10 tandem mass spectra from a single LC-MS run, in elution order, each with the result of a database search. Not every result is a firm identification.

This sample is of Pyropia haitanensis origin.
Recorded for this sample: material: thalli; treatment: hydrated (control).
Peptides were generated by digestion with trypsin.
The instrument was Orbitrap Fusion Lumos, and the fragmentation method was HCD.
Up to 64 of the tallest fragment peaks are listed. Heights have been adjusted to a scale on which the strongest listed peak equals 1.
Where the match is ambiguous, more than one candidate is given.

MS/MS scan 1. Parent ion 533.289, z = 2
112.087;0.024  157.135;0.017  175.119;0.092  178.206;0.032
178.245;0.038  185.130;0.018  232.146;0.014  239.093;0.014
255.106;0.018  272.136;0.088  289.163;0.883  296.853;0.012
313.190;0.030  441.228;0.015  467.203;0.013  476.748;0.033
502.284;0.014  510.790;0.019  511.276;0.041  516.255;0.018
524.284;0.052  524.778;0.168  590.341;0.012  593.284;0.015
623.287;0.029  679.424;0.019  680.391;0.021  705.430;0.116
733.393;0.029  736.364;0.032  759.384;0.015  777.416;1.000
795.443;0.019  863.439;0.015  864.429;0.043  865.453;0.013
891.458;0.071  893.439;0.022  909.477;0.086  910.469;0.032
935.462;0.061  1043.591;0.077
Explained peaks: 175.119 y1; 289.163 y2; 441.228 y7++; 476.748 y8++; 185.130 b2; 313.190 b3; 777.416 b7; 891.458 b8; 272.136 y2-NH3; 255.106 y4-H2O++; 736.364 y6-NH3; 863.439 y7-H2O; 864.429 y7-NH3; 935.462 y8-NH3; 157.135 a2; 524.284 parent-H2O++; 524.778 parent-NH3++; 112.087 imm R-NH3
What it could be: {"IAQILTDNR + a sodium ion in place of a proton (+21.982 Da) (site open)": "90%"}

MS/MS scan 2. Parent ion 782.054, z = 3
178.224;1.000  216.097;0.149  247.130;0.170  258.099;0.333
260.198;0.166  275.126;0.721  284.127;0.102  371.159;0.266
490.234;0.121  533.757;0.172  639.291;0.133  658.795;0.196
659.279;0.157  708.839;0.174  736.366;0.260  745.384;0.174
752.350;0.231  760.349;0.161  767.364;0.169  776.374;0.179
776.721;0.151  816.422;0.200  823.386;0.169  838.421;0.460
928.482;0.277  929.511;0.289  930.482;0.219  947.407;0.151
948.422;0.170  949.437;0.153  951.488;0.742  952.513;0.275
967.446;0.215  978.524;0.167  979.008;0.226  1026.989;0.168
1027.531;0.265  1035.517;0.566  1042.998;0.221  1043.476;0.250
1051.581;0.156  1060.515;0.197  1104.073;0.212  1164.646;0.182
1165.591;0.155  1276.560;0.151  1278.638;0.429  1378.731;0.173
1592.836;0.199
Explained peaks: none
What it could be: unassigned

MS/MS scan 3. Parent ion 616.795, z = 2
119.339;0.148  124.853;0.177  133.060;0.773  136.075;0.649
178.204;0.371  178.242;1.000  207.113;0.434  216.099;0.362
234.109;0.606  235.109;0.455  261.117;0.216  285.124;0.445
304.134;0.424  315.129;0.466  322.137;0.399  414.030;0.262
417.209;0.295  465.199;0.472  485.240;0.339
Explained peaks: 133.060 y1; 234.109 y2; 465.199 y5; 235.109 b2; 322.137 b3; 216.099 y2-H2O; 304.134 b3-H2O; 207.113 a2; 136.075 imm Y
What it could be: {"YASYALVSGSTN": "85%", "anything else": "15%"}
Modifications: none

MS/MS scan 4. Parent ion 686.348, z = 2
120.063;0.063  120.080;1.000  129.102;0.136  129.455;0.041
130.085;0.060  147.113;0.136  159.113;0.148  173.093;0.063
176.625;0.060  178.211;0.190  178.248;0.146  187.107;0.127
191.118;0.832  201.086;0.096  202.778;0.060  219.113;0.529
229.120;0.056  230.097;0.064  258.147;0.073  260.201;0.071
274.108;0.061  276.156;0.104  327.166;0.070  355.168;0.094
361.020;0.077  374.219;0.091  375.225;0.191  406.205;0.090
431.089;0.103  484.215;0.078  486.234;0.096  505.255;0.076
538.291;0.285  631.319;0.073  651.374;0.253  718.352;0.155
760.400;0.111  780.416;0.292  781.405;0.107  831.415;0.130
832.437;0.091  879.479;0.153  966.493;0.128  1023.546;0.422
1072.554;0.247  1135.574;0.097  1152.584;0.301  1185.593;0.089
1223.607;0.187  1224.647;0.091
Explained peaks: 147.113 y1; 276.156 y2; 375.225 y3; 538.291 y4; 651.374 y5; 780.416 y6; 879.479 y7; 1023.546 y9; 1152.584 y10; 1223.607 y11; 219.113 b2; 129.102 y1-H2O; 130.085 y1-NH3; 258.147 y2-H2O; 191.118 a2; 159.113 int. SV-CO; 173.093 int. AE-CO; 187.107 int. SV; 201.086 int. AE; 229.120 int. VE; 120.080 imm F
What it could be: {"FAEGSVELYVEK isolated at M+1": "99%"}
Modifications: none

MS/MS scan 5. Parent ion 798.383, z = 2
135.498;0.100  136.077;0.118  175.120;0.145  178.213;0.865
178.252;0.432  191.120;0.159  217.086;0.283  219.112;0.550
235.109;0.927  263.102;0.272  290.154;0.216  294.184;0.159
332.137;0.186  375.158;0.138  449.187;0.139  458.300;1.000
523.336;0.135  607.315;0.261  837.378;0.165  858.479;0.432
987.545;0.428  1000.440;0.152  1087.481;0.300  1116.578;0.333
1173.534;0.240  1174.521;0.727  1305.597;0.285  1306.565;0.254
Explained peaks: 458.300 y4; 858.479 y8; 987.545 y9; 1116.578 y10; 263.102 b2; 235.109 a2
What it could be: {"DFSEEEGELTPTLK isolated at M+1": "90%"}
Modifications: none

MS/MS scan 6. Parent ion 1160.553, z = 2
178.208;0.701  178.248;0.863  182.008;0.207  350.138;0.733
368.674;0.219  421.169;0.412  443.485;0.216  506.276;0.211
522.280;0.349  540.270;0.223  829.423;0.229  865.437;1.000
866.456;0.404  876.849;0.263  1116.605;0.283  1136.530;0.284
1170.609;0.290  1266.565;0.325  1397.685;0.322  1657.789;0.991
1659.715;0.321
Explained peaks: 522.280 y4; 1397.685 y12; 1657.789 y14; 350.138 b3; 421.169 b4; 1266.565 y11-H2O
What it could be: {"AYDALEPYIDSTTMNIHHTK": "90%"}
Modifications: none

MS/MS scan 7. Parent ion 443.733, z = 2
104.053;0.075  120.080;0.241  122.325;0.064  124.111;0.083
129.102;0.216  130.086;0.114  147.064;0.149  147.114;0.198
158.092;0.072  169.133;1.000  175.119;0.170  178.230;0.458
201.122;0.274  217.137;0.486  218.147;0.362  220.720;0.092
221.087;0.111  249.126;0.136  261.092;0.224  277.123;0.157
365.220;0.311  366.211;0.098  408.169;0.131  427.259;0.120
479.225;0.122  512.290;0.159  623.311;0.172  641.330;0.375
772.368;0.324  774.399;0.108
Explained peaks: 147.114 y1; 218.147 y2; 365.220 y3; 512.290 y4; 641.330 y5; 772.368 y6; 129.102 y1-H2O; 130.086 y1-NH3; 201.122 y2-NH3; 623.311 y5-H2O; 217.137 a2; 261.092 int. ME; 104.053 imm M; 120.080 imm F
What it could be: {"LMEFFAK isolated at M+1": "99%"}
Modifications: none

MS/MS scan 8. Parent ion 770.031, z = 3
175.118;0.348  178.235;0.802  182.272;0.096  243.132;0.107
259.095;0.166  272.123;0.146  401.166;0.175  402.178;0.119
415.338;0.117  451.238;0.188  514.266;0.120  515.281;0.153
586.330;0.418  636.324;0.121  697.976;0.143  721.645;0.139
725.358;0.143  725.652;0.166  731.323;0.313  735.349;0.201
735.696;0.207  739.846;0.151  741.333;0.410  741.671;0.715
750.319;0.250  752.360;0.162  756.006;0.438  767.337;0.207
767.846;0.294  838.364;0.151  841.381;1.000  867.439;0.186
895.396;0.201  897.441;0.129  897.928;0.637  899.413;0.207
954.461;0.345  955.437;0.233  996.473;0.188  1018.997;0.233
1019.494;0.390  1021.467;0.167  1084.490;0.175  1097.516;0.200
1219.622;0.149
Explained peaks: none
What it could be: no confident match

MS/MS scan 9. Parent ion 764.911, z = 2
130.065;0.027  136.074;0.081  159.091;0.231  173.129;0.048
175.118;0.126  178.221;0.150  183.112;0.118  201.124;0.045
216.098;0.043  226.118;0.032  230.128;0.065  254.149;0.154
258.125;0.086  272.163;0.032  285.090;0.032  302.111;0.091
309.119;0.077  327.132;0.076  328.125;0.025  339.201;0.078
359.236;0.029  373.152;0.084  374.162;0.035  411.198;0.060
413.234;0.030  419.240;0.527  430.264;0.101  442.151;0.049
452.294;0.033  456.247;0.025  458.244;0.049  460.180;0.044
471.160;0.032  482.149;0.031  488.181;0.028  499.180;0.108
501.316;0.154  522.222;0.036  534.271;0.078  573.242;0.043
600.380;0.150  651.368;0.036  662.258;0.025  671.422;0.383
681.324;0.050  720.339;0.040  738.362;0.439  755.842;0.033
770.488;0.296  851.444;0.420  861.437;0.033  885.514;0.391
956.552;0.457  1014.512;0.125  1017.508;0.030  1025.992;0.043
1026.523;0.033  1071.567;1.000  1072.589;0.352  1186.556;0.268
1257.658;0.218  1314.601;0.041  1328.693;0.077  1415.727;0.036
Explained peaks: none
What it could be: none found

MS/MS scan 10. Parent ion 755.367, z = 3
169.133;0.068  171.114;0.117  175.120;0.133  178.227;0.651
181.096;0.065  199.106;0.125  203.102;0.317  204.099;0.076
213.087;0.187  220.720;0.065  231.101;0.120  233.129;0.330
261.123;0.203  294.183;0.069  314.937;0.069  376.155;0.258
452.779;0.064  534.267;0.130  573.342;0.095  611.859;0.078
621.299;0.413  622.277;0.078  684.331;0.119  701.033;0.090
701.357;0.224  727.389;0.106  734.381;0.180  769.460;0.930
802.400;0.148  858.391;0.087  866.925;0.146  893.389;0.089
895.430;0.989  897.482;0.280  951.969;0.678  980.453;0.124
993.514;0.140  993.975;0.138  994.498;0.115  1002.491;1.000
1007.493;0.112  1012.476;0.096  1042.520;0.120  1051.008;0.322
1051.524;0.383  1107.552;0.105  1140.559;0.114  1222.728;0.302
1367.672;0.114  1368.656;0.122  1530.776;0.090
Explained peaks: 175.120 y1; 534.267 y5; 621.299 y6; 734.381 y7; 802.400 y14++; 866.925 y15++; 895.430 y16++; 951.969 y17++; 1002.491 y18++; 1051.008 y19++; 261.123 b2; 1367.672 b12; 858.391 y15-NH3++; 993.975 y18-NH3++; 1042.520 y19-NH3++; 233.129 a2; 171.114 int. IG
What it could be: {"YPTIGELQSIQDYLSTGSNR + a sodium ion in place of a proton (+21.982 Da) (site open)": "90%"}